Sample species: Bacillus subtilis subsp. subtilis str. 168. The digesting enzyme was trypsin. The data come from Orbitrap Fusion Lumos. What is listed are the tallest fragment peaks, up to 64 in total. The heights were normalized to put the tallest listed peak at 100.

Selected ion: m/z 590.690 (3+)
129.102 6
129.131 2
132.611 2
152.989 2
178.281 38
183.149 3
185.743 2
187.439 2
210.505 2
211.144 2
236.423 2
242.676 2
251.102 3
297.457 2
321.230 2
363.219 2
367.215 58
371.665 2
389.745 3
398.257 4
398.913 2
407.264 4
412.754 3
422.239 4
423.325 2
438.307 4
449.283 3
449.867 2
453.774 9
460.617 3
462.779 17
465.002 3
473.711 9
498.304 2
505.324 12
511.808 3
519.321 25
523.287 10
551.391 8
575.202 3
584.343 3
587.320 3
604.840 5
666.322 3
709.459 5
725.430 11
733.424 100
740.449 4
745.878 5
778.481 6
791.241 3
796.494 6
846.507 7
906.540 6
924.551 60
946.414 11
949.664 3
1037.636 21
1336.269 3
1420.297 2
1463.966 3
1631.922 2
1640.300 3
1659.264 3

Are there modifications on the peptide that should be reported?
No modification to report.

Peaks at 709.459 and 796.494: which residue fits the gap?
A difference of 87.035 is observed; it matches serine (S), residue mass 87.032.

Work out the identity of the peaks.
129.102 → y1-H2O
211.144 → b4-NH3++
321.230 → b3-H2O
367.215 → y6++
389.745 → b8-H2O++
422.239 → y3
438.307 → b4
453.774 → b9-H2O++
462.779 → b9++
519.321 → b10++
523.287 → y4
551.391 → b5
587.320 → int(PITFQ)
709.459 → b7
733.424 → y6
778.481 → b8-H2O
796.494 → b8
846.507 → y7
906.540 → b9-H2O
924.551 → b9
1037.636 → b10

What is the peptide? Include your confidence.
* KPIVITGSQIPITFQK, near certain, 99%

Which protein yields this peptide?
L-asparaginase 1 (ansA, P26900), residues 104 to 119.

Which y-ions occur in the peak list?
y3, y4, y6 and y7.

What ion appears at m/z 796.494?
m/z 796.494 corresponds to b8, i.e. the first 8 residues (KPIVITGS), charge 1+.